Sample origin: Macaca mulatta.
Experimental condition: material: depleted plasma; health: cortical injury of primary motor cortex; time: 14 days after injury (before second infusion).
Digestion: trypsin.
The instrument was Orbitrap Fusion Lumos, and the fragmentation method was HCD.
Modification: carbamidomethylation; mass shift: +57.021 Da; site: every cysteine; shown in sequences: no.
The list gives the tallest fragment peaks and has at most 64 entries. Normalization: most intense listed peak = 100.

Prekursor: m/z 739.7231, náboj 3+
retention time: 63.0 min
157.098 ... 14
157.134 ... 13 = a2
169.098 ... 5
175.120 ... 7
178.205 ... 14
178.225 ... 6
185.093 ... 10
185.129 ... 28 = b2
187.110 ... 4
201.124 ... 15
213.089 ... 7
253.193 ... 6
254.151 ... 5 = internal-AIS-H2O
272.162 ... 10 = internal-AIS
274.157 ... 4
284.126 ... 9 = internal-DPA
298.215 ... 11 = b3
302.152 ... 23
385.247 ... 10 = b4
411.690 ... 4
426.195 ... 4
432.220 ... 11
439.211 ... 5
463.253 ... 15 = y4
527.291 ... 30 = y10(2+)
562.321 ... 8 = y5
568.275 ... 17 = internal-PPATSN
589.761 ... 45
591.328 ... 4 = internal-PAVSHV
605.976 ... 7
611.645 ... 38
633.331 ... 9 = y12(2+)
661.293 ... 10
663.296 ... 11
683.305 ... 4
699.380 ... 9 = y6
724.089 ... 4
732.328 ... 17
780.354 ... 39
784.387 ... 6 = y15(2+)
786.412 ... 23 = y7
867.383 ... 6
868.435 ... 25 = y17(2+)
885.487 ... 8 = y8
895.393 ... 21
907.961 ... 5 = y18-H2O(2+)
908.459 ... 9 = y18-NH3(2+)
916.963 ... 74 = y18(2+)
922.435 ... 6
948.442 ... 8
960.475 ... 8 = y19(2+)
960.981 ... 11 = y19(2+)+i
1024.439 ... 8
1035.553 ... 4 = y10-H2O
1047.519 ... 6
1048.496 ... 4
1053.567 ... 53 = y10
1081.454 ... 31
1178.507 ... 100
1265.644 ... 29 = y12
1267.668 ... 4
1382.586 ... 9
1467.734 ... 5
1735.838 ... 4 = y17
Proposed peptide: LAISPPATSNPDPAVSHVTNTK
Probability: 99%
Mods: none
Molecular formula: C96H157N27O33
Explained intensity: 45%
Cleavages seen: 12 of 21
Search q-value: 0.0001
Protein match: Inter-alpha-trypsin inhibitor heavy chain 4 (ITIH4, F7GAG4)
Position in protein: 705-726
Organism: Macaca mulatta
Measured neutral mass: 2216.147 Da